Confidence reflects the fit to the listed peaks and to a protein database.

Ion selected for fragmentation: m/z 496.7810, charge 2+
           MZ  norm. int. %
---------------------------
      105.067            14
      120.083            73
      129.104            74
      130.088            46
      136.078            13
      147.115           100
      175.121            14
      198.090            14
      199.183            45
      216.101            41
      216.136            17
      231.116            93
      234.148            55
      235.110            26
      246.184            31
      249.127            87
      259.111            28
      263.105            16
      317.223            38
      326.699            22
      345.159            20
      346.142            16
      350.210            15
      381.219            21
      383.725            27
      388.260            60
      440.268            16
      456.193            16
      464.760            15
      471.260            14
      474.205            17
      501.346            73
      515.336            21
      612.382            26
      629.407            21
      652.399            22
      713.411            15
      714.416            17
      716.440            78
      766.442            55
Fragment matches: y1 at 147.115, y2 at 246.184, y3 at 317.223, y4 at 388.260, y5 at 501.346, y6 at 629.407, y7 at 716.440, y1-H2O at 129.104, y1-NH3 at 130.088, y6-NH3 at 612.382, y7-NH3^2 at 350.210, b2-H2O at 259.111, b3-H2O at 346.142, b4-H2O at 474.205, a2 at 249.127, int(SQ-H2O) at 198.090, int(SQ) at 216.101, int(FS) at 235.110, F immonium at 120.083
Peptide matches:
1) EFSQLAAVK [very high, 99%]
PTMs: none | Chemical formula: C45H73N11O14 | Calculated mass: 991.5338 Da | Share of listed intensity explained: 61% | Order not fixed by the main ion series: E1-F2

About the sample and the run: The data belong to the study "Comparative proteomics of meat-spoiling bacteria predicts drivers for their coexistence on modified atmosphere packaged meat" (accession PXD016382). Sample conditions: material: bacterial cells; medium: meat simulation medium; time: exponential growth phase. Proteins were digested with trypsin. Note that the data were acquired on Q Exactive HF-X with HCD fragmentation.